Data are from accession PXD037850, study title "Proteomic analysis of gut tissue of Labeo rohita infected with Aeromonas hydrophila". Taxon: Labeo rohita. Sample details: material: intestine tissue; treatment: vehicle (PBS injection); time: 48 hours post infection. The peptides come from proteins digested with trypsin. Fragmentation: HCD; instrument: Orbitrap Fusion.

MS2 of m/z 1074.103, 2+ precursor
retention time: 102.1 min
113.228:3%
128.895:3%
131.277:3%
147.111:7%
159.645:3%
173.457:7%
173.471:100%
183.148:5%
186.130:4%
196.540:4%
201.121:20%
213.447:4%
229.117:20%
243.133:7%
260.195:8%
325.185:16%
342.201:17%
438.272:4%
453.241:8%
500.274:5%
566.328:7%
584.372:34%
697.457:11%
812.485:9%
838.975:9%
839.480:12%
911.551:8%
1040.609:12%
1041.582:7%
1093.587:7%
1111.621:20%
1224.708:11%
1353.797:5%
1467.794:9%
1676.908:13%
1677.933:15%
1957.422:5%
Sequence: DILEPLNQLAEVDIPNILK (more likely than not); or EILDPLNQLAEVDIPNILK (less likely)
Annotated peaks, assuming the first: 584.372 y(5) | 1111.621 y(10) | 229.117 b(2) | 201.121 a(2) | 342.201 b(3) | 325.185 int. PLN | 839.480 y(15)^2 isotope | 1040.609 y(9) | 1224.708 y(11) | 697.457 y(6) | 838.975 y(15)^2 | 812.485 y(7) | 260.195 y(2) | 453.241 int. PLNQ | 911.551 y(8) | 243.133 int. LE | 566.328 int. PLNQL | 147.111 y(1)